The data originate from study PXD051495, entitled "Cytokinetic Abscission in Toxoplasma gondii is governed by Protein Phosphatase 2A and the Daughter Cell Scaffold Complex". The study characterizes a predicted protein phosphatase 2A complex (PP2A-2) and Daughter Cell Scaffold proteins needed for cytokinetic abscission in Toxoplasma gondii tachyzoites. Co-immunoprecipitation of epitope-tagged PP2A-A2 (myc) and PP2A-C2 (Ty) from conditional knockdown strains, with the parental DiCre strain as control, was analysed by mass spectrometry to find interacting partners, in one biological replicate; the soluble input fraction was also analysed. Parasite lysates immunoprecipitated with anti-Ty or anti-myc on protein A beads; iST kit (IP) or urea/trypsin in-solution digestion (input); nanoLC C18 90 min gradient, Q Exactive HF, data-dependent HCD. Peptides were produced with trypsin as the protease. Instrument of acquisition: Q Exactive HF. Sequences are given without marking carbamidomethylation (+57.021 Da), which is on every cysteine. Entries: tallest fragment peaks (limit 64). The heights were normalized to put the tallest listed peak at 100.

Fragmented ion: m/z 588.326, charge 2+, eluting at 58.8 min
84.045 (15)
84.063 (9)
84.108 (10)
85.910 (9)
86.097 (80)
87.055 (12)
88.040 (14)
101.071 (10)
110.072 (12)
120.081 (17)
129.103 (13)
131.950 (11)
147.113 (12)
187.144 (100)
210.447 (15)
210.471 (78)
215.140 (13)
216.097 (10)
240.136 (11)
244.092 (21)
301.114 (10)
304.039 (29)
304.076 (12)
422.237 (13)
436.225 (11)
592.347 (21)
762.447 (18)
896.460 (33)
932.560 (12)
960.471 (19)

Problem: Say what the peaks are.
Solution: 147.11 is y1; 422.24 is y3; 592.35 is y5; 762.45 is y7; 932.56 is y9; 244.09 is b2; 301.11 is b3; 129.10 is y1-H2O; 87.06 is a1; 216.10 is a2; 84.05 is imm. E-H2O; 86.10 is imm. L/I; 101.07 is imm. Q; 120.08 is imm. F

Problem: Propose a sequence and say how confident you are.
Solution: NEGLAVGLFQK, 0.99